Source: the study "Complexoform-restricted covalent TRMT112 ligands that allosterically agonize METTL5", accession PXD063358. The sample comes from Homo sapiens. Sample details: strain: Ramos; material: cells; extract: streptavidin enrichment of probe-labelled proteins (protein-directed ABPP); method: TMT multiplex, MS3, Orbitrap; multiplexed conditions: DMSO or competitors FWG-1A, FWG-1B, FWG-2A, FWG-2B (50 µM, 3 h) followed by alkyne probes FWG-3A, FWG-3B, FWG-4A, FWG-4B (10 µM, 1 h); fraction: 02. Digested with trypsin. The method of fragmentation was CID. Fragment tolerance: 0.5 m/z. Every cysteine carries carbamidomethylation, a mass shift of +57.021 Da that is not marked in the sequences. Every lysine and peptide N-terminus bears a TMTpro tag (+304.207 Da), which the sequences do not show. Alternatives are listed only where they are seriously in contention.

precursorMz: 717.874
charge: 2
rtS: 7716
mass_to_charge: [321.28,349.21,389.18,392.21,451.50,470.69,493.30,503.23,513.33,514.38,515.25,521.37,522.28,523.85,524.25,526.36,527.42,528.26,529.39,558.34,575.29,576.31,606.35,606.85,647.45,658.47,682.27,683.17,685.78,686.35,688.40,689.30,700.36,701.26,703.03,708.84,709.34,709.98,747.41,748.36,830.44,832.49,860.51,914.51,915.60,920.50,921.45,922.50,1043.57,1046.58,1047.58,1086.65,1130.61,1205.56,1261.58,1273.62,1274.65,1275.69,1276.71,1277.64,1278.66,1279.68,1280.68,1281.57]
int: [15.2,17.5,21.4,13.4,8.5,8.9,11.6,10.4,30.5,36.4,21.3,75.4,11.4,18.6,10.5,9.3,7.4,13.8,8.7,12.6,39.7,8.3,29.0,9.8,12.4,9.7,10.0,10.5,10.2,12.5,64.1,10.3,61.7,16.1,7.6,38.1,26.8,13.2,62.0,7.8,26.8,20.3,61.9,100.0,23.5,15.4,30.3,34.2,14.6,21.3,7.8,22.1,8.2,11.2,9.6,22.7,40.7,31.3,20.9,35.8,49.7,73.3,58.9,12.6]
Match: SEPEIPESSR
Confidence: 0.98
Modified residues: only the fixed ones; Elemental formula: C54[13C]7H100N14[15N]2O23; Organism: Homo sapiens; Residues whose order the peaks leave open: P3-E4, P6-E7, S8-R10
Peaks accounted for: y3 +SSR 349.21; y5 +PE 575.29; y6 +I 688.40; y8 +PE 914.51; y9 +E 1043.57; b1 +S 392.21; b2 +E 521.37; b4 +PE 747.41; b5 +I 860.51; b7 +PE 1086.65; y5-NH3 558.34; b2-H2O 503.23; a2 493.30; a5 832.49; prec-H2O²⁺ 708.84; b2 iso1 522.28; y5 iso1 576.31; y6 iso1 689.30; b4 iso1 748.36; y8 iso1 915.60